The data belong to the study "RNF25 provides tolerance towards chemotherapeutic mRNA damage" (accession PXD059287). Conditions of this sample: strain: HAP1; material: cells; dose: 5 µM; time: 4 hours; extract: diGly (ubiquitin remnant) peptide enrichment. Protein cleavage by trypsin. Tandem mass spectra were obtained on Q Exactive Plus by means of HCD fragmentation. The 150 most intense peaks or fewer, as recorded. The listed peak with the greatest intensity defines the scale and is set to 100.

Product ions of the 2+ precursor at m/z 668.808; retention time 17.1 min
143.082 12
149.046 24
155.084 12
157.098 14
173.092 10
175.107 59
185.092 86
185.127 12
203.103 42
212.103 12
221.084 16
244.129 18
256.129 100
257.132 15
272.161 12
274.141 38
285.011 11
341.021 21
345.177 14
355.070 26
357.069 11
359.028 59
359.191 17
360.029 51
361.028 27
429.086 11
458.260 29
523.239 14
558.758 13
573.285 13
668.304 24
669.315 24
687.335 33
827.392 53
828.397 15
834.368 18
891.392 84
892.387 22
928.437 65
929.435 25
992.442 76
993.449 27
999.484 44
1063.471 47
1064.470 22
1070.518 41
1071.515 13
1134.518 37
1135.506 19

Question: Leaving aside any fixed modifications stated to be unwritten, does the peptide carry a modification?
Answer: Yes, this peptide has oxidation on M7 and a heavy SILAC label on R13.

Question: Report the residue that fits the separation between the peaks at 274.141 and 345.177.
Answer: Delta = 71.036; match: alanine (A) (residue mass 71.037).

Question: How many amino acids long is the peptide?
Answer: Residue count: 13.

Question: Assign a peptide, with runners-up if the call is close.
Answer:
* TTAATGM(ox)NDVSSR(+10) | near certain

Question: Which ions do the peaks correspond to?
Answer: int. AA at 143.082, int. TA at 173.092, a2 at 175.107, b2-H2O at 185.092, y1 at 185.127, b2 at 203.103, int. TAA at 244.129, b3-H2O at 256.129, b3-H2O M+1 at 257.132, y2 at 272.161, b3 at 274.141, b4 at 345.177, y3 at 359.191, y4 at 458.260, y10-H2O++ at 523.239, y11-H2O++ at 558.758, y5 at 573.285, y6 at 687.335, y8-CH4SO at 827.392, y8-CH4SO M+1 at 828.397, y7 at 834.368, y8 at 891.392, y9-CH4SO at 928.437, y9-CH4SO M+1 at 929.435, y9 at 992.442, y9 M+1 at 993.449, y10 at 1063.471, y10 M+1 at 1064.470, y11-CH4SO at 1070.518, y11-CH4SO M+1 at 1071.515, y11 at 1134.518

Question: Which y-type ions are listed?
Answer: y1, y2, y3, y4, y5, y6, y7, y8, y9, y10 and y11.

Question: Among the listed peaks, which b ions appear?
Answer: b2, b3 and b4.

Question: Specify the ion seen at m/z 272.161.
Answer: The peak at m/z 272.161 comes from y2, that is, the last 2 residues (SR), charge 1+.

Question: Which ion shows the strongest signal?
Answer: m/z: 256.129 | Ion: b3-H2O | Description: the first 3 residues (TTA), charge 1+ after loss of water